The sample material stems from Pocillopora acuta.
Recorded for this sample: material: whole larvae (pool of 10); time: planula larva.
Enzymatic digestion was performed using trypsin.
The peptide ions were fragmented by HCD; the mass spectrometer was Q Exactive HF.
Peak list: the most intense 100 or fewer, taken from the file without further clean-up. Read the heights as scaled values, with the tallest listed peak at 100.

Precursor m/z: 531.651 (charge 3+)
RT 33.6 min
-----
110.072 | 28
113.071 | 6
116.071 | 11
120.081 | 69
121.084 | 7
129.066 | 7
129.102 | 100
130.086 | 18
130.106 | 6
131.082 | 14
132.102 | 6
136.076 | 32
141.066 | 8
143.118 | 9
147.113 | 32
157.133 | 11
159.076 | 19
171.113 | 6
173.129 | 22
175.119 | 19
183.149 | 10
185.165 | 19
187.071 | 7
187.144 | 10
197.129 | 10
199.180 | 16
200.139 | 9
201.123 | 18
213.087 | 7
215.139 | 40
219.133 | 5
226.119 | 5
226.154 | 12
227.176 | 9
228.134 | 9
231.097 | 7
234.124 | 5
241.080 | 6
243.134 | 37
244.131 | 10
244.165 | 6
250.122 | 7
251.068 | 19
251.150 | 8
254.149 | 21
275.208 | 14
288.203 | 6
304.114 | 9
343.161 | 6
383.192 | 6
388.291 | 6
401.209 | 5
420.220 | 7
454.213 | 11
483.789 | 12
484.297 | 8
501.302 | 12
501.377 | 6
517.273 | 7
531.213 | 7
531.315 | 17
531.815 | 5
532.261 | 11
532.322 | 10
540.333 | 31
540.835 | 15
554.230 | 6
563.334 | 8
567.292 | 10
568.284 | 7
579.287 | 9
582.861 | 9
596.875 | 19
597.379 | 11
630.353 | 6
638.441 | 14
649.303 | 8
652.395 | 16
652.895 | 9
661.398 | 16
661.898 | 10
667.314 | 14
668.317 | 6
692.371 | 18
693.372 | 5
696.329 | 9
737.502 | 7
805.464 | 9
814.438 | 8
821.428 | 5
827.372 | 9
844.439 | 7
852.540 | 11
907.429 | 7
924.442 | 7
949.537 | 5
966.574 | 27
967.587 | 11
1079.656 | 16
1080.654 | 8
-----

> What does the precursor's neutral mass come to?
The neutral mass is 1591.931 Da, from (m/z − 1.00728) × 3.

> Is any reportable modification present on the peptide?
No.

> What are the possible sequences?
GTIEILNDVHLIKK 99%

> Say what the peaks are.
imm. H at 110.07 | y1-18 at 129.10 | y1-17 at 130.09 | y1-18 M+1 at 130.11 | a2 at 131.08 | b2-18 at 141.07 | y1 at 147.11 | b2 at 159.08 | a3 at 244.17 | b3-18 at 254.15 | y2 at 275.21 | internal LND at 343.16 | b4-18 at 383.19 | y3 at 388.29 | b4 at 401.21 | y8^2 at 483.79 | y4 at 501.38 | y9^2 at 540.33 | y9^2 M+1 at 540.84 | y10^2 at 596.88 | y10^2 M+1 at 597.38 | y5 at 638.44 | y11-18^2 at 652.40 | y11-18^2 M+1 at 652.90 | y11^2 at 661.40 | y11^2 M+1 at 661.90 | y6 at 737.50 | y7 at 852.54 | y8-17 at 949.54 | y8 at 966.57 | y9 at 1079.66 | y9 M+1 at 1080.65

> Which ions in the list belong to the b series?
b2 and b4.

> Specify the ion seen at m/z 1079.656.
Ion y9 is the peak at m/z 1079.656: the last 9 residues (LNDVHLIKK), charge 1+.

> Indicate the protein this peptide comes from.
60S acidic ribosomal protein P0 (pdam_00007751, A0A3M6UZV5, Pocillopora damicornis), residues 150 to 163; number of other genes with the same peptide: 1.